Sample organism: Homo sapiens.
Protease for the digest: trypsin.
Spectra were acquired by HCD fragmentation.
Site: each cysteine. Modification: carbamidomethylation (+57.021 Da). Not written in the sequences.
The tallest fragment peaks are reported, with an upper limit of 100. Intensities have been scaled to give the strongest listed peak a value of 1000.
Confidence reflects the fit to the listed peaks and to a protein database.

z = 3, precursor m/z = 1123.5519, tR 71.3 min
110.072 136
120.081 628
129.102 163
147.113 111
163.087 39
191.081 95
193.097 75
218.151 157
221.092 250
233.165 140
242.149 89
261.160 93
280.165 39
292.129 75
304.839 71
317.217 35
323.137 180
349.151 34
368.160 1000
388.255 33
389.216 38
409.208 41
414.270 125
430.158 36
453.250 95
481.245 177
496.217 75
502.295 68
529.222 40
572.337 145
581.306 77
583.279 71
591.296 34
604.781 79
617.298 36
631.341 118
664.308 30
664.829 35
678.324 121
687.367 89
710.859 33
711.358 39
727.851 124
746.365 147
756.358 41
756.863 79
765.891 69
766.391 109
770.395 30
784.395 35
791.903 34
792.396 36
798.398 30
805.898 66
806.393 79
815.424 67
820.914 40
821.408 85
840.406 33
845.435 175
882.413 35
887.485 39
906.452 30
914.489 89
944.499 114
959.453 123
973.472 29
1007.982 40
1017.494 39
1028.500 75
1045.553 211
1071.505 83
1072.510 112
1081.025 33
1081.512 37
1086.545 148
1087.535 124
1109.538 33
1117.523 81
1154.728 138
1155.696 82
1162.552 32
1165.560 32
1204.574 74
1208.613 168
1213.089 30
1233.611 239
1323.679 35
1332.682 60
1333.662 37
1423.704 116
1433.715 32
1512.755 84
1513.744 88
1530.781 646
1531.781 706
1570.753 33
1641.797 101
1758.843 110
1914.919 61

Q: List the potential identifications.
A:
  (carb)-FTCSGKPIHHFVGVSTFSQYTVVDENAVAK - 0.99

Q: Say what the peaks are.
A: y1 147.113; y2 218.151; y3 317.217; y4 388.255; y5 502.295; y6 631.341; y7 746.365; y8 845.435; y9 944.499; y10 1045.553; y11 1208.613; y13 1423.704; y14 1570.753; y16 1758.843; y18 1914.919; b1 191.081; b2 292.129; b9 1071.505; b10²⁺ 604.781; b11²⁺ 678.324; b12²⁺ 727.851; b13²⁺ 756.358; b14²⁺ 805.898; b17²⁺ 973.472; b19²⁺ 1081.025; b20²⁺ 1162.552; b21²⁺ 1213.089; y1-H2O 129.102; b15-H2O²⁺ 840.406; b18-H2O²⁺ 1007.982; b19-NH3²⁺ 1072.510; b21-NH3²⁺ 1204.574; a1 163.087; internal AVA 242.149; internal DENA 430.158; immonium H 110.072; immonium F 120.081; b14²⁺ M+1 806.393

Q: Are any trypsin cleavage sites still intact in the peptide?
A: No site was missed.

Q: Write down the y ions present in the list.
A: y1, y2, y3, y4, y5, y6, y7, y8, y9, y10, y11, y13, y14, y16 and y18.

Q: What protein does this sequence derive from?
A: Alcohol dehydrogenase 1C (ADH1C, P00326), residues 131 to 160.